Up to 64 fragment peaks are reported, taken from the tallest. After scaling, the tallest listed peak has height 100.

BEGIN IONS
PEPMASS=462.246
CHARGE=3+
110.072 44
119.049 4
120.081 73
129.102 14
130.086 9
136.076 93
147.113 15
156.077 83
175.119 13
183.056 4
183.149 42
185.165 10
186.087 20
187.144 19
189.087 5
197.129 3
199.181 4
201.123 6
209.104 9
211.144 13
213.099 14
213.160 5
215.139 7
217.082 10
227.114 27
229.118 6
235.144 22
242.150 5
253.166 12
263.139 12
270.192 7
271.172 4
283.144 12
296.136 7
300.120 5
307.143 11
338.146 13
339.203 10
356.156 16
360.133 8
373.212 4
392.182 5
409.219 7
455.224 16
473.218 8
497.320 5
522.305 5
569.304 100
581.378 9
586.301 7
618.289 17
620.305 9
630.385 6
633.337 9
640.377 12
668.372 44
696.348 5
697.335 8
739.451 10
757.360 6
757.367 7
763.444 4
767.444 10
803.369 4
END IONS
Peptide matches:
#1 LRPSDVVYVEAH (99%)
Mods: none | Calculated mass: 1383.7147 Da | Matched intensity: 57% | Bonds covered: 8 of 11 | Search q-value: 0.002 | Measured neutral mass: 1383.716 Da
Identified fragments: 156.077 (y1 +H); 227.114 (y2 +A); 356.156 (y3 +E); 455.224 (y4 +V); 618.289 (y5 +Y); 270.192 (b2 +LR); 569.304 (b5 +PSD); 668.372 (b6 +V); 767.444 (b7 +V); 209.104 (y2-H2O); 338.146 (y3-H2O); 253.166 (b2-NH3); 175.119 (b3-H2O 2+); 640.377 (a6); 739.451 (a7); 201.123 (int. VE-CO); 229.118 (int. VE); 235.144 (int. VY-CO); 263.139 (int. VY); 300.120 (int. PSD); 392.182 (int. YVE); 110.072 (imm. H); 136.076 (imm. Y)

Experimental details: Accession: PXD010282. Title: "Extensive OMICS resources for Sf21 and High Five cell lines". Species in the dataset: Spodoptera frugiperda and Trichoplusia ni. Conditions of this sample: strain: Sf21; material: cells; extract: tryptic peptides, high pH reversed-phase prefractionated; method: MaxQuant Andromeda peak list, HCD FTMS. The proteins were cleaved with trypsin. Peaks come from MaxQuant's processed lists, in which most multiply charged fragments are given as 1+.